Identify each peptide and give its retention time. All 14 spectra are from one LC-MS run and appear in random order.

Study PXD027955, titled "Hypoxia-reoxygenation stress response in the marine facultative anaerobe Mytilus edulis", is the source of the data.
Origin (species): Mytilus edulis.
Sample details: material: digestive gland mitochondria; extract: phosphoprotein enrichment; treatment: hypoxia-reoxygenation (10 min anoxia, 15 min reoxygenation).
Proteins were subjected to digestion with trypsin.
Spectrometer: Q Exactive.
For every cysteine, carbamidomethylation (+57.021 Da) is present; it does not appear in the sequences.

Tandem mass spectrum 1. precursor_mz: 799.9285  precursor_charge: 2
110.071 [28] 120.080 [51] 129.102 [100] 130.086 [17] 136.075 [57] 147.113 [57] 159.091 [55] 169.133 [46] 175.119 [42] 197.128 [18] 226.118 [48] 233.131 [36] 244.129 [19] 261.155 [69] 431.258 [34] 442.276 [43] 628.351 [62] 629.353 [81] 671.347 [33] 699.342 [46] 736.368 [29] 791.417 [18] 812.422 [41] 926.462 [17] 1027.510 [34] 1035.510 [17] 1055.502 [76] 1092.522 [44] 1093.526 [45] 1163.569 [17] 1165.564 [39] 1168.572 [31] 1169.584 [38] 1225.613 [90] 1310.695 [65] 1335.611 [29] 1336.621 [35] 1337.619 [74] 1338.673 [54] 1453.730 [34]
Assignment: DRVDNVINELGLNK [confident, 99%]
Annotated peaks:
mz,ion
129.10,y(1)-H2O
1225.61,b(11)
1055.50,b(9)
261.16,y(2)
1310.70,y(12)-NH3
147.11,y(1)
1338.67,b(12)
699.34,b(6)
812.42,b(7)
1169.58,b(10) isotope
1027.51,a(9)
431.26,y(4)
671.35,a(6)
1168.57,b(10)
244.13,y(2)-NH3
791.42,precursor-NH3++
926.46,b(8)
130.09,y(1)-NH3
Recorded at 104.2 min

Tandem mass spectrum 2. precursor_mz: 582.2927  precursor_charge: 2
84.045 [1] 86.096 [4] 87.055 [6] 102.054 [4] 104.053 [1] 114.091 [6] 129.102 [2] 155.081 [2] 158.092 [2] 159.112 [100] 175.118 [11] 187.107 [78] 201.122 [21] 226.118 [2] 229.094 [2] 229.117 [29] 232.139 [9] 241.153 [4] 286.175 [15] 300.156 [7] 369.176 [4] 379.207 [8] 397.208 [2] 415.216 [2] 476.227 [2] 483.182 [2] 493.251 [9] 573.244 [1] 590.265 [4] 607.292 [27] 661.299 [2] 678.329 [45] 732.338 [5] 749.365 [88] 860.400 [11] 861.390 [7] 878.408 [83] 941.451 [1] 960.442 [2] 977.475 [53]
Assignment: SVVEAANNFGR [confident, 99%]
Annotated peaks:
mz,ion
159.11,a(2)
749.37,y(7)
878.41,y(8)
187.11,b(2)
977.48,y(9)
678.33,y(6)
229.12,internal VE
607.29,y(5)
201.12,internal VE-CO
286.18,b(3)
175.12,y(1)
860.40,y(8)-H2O
493.25,y(4)
232.14,y(2)
379.21,y(3)
300.16,internal VEA
87.06,immonium N
732.34,y(7)-NH3
102.05,immonium E
590.27,y(5)-NH3
661.30,y(6)-NH3
476.23,y(4)-NH3
415.22,b(4)
960.44,y(9)-NH3
229.09,internal NN
397.21,b(4)-H2O
158.09,y(1)-NH3
84.05,immonium E-H2O
Recorded at 57.4 min

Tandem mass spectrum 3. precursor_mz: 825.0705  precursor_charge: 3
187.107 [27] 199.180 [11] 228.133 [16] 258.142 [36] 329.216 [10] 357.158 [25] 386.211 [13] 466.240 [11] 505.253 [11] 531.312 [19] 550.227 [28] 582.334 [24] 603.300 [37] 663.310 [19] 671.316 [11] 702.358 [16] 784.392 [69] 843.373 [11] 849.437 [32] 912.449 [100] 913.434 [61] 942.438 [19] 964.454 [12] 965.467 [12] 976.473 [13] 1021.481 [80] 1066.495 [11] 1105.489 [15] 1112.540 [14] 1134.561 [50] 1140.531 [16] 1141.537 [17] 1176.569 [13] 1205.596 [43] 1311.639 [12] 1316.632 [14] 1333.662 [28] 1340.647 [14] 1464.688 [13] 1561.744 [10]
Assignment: TRQPVSDQPMQALGDFVHQYR [confident, 99%]
Annotated peaks:
mz,ion
912.45,b(8)
1021.48,y(8)
784.39,b(7)
1134.56,y(9)
1205.60,y(10)
603.30,y(4)
849.44,y(6)
1333.66,y(11)
187.11,internal VS
357.16,internal QPM
582.33,b(5)
1141.54,b(20)-NH3++
1140.53,b(10)
702.36,y(5)
1316.63,y(11)-NH3
1112.54,a(10)
1464.69,y(12)
386.21,b(3)
964.45,y(7)
505.25,b(9)++
466.24,y(3)
1561.74,y(13)
Recorded at 98.9 min

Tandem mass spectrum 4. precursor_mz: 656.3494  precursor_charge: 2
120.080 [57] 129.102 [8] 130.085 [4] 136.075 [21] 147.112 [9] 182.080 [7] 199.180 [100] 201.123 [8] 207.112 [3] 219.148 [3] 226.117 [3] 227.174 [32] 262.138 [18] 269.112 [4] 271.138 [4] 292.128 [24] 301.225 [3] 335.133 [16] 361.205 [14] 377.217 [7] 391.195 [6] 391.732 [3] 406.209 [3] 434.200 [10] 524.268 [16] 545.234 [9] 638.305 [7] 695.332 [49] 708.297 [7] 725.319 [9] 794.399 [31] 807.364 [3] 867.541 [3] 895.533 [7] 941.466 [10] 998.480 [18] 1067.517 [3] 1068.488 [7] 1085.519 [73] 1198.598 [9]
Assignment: ILSGFVGNYVDK [confident, 99%]
Annotated peaks:
mz,ion
199.18,a(2)
1085.52,y(10)
120.08,immonium F
695.33,y(6)
227.17,b(2)
794.40,y(7)
292.13,internal SGF
136.08,immonium Y
262.14,y(2)
998.48,y(9)
524.27,y(4)
335.13,internal GNY
361.21,y(3)
941.47,y(8)
434.20,internal VGNY
1198.60,y(11)
147.11,y(1)
129.10,y(1)-H2O
201.12,internal LS
638.31,y(5)
1068.49,y(10)-NH3
391.20,internal SGFV
130.09,y(1)-NH3
271.14,internal VGN
1067.52,y(10)-H2O
Recorded at 88.2 min

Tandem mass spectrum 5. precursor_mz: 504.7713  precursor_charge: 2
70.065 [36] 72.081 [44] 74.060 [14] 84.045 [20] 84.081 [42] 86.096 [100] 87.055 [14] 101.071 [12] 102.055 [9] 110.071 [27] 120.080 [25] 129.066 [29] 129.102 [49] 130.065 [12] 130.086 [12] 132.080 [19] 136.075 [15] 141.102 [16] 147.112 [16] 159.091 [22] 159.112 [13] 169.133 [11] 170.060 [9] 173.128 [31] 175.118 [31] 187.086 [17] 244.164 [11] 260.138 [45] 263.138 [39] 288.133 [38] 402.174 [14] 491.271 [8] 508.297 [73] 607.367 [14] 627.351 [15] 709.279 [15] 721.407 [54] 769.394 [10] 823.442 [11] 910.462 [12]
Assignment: TWNVPVHR [confident, 99%]
Annotated peaks:
mz,ion
508.30,y(4)
721.41,y(6)
260.14,a(2)
72.08,immonium V
288.13,b(2)
70.07,immonium P
175.12,y(1)
110.07,immonium H
159.09,immonium W
607.37,y(5)
402.17,b(3)
74.06,a(1)
87.06,immonium N
491.27,y(4)-NH3
Recorded at 43.6 min

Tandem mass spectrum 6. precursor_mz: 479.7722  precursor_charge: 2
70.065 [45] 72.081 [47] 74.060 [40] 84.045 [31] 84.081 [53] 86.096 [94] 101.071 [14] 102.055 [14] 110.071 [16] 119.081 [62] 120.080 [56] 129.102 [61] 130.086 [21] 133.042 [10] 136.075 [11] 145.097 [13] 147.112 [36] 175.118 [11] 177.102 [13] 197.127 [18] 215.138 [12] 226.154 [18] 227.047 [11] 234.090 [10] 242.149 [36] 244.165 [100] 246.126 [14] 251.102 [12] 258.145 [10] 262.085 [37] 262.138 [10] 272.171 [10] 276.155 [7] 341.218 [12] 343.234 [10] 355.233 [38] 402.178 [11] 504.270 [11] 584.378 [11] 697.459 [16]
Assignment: TCIQLVPK [confident, 99%]
Annotated peaks:
mz,ion
244.17,y(2)
86.10,immonium L/I
129.10,y(1)-H2O
84.08,immonium K-NH3
72.08,immonium V
70.07,immonium P
74.06,a(1)
355.23,internal IQL
262.09,b(2)
147.11,y(1)
242.15,internal IQ
84.05,immonium Q-NH3
130.09,y(1)-NH3
197.13,internal VP
226.15,y(2)-H2O
697.46,y(6)
101.07,immonium Q
341.22,internal QLV
584.38,y(5)
402.18,internal CIQ
234.09,a(2)
343.23,y(3)
133.04,immonium C(cam)
Recorded at 54.0 min

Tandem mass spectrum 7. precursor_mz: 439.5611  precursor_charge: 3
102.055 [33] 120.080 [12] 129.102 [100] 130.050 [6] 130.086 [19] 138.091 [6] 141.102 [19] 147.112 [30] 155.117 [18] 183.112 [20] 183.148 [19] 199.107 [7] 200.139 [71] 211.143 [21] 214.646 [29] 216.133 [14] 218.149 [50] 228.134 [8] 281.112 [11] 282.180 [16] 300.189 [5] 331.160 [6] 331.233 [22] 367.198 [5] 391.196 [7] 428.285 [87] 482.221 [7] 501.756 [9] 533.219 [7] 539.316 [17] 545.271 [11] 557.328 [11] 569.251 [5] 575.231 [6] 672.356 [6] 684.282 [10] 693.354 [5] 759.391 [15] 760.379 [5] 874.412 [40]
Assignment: NLSKDSDEPLAK [confident, 99%]
Annotated peaks:
mz,ion
129.10,y(1)-H2O
428.29,y(4)
200.14,a(2)
218.15,y(2)
874.41,y(8)
102.06,immonium E
147.11,y(1)
214.65,y(4)++
331.23,y(3)
211.14,internal PL
130.09,y(1)-NH3
183.15,internal PL-CO
539.32,y(5)-H2O
282.18,internal PLA
759.39,y(7)
216.13,internal SK
545.27,y(10)++
557.33,y(5)
501.76,y(9)++
228.13,b(2)
672.36,y(6)
331.16,internal SKD
Recorded at 27.7 min

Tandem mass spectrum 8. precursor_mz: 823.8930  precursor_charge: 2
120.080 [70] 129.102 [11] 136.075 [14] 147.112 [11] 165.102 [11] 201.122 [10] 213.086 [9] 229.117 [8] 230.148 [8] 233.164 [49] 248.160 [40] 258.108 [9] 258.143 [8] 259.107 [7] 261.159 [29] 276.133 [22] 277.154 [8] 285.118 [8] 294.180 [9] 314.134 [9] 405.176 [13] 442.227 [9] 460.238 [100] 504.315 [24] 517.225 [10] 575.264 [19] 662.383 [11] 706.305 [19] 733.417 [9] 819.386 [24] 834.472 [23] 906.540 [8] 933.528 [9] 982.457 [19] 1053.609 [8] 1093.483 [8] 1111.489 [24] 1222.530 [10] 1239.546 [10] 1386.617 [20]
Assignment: FLFQEYLMDPDTK [confident, 99%]
Annotated peaks:
mz,ion
460.24,y(4)
120.08,immonium F
233.16,a(2)
248.16,y(2)
261.16,b(2)
819.39,y(7)
1111.49,y(9)
276.13,internal FQ
1386.62,y(11)
982.46,y(8)
706.31,y(6)
575.26,y(5)
136.08,immonium Y
405.18,internal FQE
147.11,y(1)
129.10,y(1)-H2O
1222.53,y(10)-NH3
1239.55,y(10)
213.09,internal DP
314.13,internal PDT
442.23,y(4)-H2O
258.11,internal QE
230.15,y(2)-H2O
277.15,internal YL
1093.48,y(9)-H2O
Recorded at 136.4 min

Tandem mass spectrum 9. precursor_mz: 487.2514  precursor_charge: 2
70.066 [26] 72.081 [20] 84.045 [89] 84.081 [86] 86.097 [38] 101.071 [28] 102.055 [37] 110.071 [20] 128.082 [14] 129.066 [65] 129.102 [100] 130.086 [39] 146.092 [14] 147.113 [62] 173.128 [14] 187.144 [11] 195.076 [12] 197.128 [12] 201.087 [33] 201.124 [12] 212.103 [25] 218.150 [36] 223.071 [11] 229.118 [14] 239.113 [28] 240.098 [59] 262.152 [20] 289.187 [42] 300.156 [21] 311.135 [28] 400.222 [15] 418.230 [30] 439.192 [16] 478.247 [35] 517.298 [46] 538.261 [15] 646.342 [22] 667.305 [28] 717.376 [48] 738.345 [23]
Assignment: QQAEVEAAK [confident, 99%]
Annotated peaks:
mz,ion
129.10,y(1)-H2O
84.05,immonium E-H2O
84.08,immonium K-NH3
147.11,y(1)
240.10,b(2)-NH3
717.38,y(7)
517.30,y(5)
289.19,y(3)
130.09,y(1)-NH3
102.06,immonium E
218.15,y(2)
478.25,precursor-H2O++
201.09,internal AE
418.23,y(4)
667.31,b(6)-H2O
311.14,b(3)-NH3
101.07,a(1)
239.11,b(2)-H2O
738.35,b(7)-H2O
646.34,y(6)
300.16,internal AEV
72.08,immonium V
439.19,b(4)-H2O
400.22,y(4)-H2O
538.26,b(5)-H2O
229.12,internal EV
201.12,y(2)-NH3
Recorded at 12.3 min

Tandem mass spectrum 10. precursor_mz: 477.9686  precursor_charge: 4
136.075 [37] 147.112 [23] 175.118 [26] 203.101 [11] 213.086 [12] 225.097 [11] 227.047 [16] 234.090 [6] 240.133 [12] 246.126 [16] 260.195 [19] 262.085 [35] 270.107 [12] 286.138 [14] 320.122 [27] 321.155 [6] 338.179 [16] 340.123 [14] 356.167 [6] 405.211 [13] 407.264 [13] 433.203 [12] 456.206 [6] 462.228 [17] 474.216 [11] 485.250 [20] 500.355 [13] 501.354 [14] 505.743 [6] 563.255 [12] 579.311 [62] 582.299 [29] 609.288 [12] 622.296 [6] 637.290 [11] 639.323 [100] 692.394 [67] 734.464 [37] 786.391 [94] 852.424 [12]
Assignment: TEKDYFDSHFGPFYR [confident, 99%]
Annotated peaks:
mz,ion
639.32,y(5)
786.39,y(6)
136.08,immonium Y
582.30,y(4)
175.12,y(1)
485.25,y(3)
462.23,y(7)++
338.18,y(2)
340.12,internal DSH
563.26,y(9)++
213.09,b(2)-H2O
609.29,a(5)
474.22,b(4)
203.10,a(2)
225.10,internal SH
637.29,b(5)
456.21,b(4)-H2O
321.16,y(2)-NH3
622.30,y(5)-NH3
505.74,y(8)++
Recorded at 91.0 min

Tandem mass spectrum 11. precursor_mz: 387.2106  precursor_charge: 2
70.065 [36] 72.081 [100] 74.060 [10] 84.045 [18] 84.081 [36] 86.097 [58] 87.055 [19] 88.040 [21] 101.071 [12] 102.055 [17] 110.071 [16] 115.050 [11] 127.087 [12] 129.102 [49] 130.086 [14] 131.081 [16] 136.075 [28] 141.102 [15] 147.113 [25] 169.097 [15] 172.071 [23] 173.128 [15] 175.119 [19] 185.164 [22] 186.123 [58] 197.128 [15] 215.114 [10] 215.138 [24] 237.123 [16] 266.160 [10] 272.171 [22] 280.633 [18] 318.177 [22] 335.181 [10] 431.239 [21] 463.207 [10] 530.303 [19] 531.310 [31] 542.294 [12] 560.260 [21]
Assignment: GGGAPSLSK [confident, 99%]
Annotated peaks:
mz,ion
86.10,immonium L/I
129.10,y(1)-H2O
84.08,immonium K-NH3
70.07,immonium P
531.31,y(5)
147.11,y(1)
172.07,b(3)
87.06,a(2)
130.09,y(1)-NH3
115.05,b(2)
266.16,y(5)++
Recorded at 16.9 min

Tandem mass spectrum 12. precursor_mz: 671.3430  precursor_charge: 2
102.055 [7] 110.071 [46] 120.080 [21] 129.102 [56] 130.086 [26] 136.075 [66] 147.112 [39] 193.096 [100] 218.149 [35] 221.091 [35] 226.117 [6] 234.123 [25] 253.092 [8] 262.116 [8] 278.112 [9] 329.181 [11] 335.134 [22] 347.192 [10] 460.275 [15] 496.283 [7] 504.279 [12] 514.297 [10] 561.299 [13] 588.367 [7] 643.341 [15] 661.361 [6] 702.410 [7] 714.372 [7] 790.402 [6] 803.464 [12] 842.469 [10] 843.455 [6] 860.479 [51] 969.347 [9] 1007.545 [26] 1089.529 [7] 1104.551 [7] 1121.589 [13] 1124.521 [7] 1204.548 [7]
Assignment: GYNFGTNKLEAK [confident, 99%]
Annotated peaks:
mz,ion
193.10,a(2)
136.08,immonium Y
129.10,y(1)-H2O
860.48,y(8)
147.11,y(1)
218.15,y(2)
221.09,b(2)
130.09,y(1)-NH3
1007.55,y(9)
234.12,internal NF-CO
335.13,b(3)
120.08,immonium F
460.28,y(4)
1121.59,y(10)
561.30,y(10)++
504.28,y(9)++
803.46,y(7)
329.18,y(3)-H2O
842.47,y(8)-H2O
347.19,y(3)
278.11,internal YN
262.12,internal NF
702.41,y(6)
1124.52,b(10)
588.37,y(5)
1104.55,y(10)-NH3
102.06,immonium E
843.46,y(8)-NH3
Recorded at 47.8 min

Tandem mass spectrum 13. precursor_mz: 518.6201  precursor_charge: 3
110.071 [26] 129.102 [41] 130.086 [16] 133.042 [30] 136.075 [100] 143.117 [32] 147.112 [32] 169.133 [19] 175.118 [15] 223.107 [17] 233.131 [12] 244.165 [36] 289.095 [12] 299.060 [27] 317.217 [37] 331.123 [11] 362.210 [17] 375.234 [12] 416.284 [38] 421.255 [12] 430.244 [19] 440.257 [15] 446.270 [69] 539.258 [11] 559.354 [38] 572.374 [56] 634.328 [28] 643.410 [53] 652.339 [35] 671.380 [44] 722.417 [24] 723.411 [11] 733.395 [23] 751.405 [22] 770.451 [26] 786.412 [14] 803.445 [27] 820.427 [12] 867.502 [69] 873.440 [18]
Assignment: IGIHSGSVCAGVVGLK [confident, 99%]
Annotated peaks:
mz,ion
572.37,y(6)
643.41,y(7)
129.10,y(1)-H2O
416.28,y(4)
317.22,y(3)
652.34,b(7)
143.12,a(2)
147.11,y(1)
133.04,immonium C(cam)
634.33,b(7)-H2O
803.45,y(8)
110.07,immonium H
733.40,b(8)-H2O
751.41,b(8)
130.09,y(1)-NH3
786.41,y(8)-NH3
421.26,b(4)
289.10,internal CAG
723.41,a(8)
Recorded at 64.6 min

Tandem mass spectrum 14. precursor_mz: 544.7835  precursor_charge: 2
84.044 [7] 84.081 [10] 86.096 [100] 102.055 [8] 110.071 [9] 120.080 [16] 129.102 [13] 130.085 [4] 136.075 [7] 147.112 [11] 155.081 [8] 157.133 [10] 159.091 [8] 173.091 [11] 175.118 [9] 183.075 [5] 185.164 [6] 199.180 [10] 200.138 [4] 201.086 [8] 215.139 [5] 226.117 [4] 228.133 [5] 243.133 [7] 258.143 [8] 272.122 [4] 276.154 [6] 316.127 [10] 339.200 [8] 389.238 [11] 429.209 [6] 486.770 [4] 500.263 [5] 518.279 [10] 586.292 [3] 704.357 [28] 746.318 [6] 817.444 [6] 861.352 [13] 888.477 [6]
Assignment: EAAIWELEK [confident, 99%]
Annotated peaks:
mz,ion
86.10,immonium L/I
704.36,y(5)
129.10,y(1)-H2O
389.24,y(3)
173.09,a(2)
147.11,y(1)
84.08,immonium K-NH3
518.28,y(4)
316.13,internal WE
201.09,b(2)
159.09,immonium W
102.06,a(1)
258.14,y(2)-H2O
84.04,immonium E-H2O
243.13,internal EL
276.15,y(2)
429.21,internal IWE
888.48,y(7)
817.44,y(6)
183.08,b(2)-H2O
215.14,internal EL-CO
272.12,b(3)
130.09,y(1)-NH3
Recorded at 88.4 min